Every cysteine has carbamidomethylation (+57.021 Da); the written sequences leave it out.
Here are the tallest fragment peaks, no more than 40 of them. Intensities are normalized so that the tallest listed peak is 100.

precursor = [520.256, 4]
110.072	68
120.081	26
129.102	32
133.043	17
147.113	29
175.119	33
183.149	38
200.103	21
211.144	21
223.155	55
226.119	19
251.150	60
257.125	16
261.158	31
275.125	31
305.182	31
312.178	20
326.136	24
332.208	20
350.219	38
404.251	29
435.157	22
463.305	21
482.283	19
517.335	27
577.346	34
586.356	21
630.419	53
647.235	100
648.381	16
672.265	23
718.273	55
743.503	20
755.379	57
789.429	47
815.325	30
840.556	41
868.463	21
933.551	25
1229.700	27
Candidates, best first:
- HLVLNAQNCCLGSEAVHR (prob. 99%)
Modified residues: only the fixed ones
Molecular formula: C85H140N30O27S2
Calculated monoisotopic mass: 2076.9946 Da
Share of listed intensity explained: 36%
Bond coverage: 10 of 17
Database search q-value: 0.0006
Neutral mass: 2076.995 Da
Order not fixed by the main ion series: H1-L2, Q7-C10, G12-E14, A15-V16
Peak assignments: imm H (110.072) | b2 (251.150) | y7 (755.379) | a2 (223.155) | b3 (350.219) | b5 (577.346) | y1 (175.119) | y8 (868.463) | b4 (463.305) | b3-18 (332.208) | y2 (312.178) | y4 (482.283) | imm C(cam) (133.043) | b6 (648.381)

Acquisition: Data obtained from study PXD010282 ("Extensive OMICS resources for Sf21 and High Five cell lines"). Species listed for the study: Spodoptera frugiperda and Trichoplusia ni. Proteins were subjected to digestion with trypsin. Multiply charged fragments may be listed at their singly charged m/z, since the data were charge-deconvoluted.